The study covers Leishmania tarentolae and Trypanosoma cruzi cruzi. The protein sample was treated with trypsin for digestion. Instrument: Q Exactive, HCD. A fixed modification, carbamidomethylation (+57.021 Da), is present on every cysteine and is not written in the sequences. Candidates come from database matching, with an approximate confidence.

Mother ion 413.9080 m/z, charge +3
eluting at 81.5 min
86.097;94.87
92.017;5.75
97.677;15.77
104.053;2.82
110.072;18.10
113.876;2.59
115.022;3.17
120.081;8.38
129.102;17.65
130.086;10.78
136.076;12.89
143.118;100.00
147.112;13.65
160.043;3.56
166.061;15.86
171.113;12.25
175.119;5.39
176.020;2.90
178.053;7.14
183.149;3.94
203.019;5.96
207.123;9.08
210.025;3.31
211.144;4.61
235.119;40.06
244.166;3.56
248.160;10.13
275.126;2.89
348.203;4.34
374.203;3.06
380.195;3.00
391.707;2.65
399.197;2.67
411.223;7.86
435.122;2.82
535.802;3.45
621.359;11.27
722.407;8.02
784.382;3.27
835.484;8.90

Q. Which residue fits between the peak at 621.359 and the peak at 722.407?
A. Observed 101.048, residue mass 101.048, matched to threonine (T).

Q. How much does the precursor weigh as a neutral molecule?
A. Subtract 1.00728 from the m/z and multiply the result by 3: 1238.702 Da.

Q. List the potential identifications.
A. GLPHITPIYTK
Est. probability: 0.99

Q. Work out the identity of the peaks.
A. [(147.112, "y1"), (248.160, "y2"), (411.223, "y3"), (621.359, "y5"), (722.407, "y6"), (835.484, "y7"), (171.113, "b2"), (129.102, "y1-H2O"), (130.086, "y1-NH3"), (143.118, "a2"), (183.149, "internal LP-CO"), (207.123, "internal PH-CO"), (211.144, "internal LP"), (235.119, "internal PH"), (348.203, "internal LPH"), (86.097, "imm(L/I)"), (110.072, "imm(H)"), (136.076, "imm(Y)")]

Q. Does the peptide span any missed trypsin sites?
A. Missed sites: 0.

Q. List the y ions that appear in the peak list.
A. y1, y2, y3, y5, y6 and y7.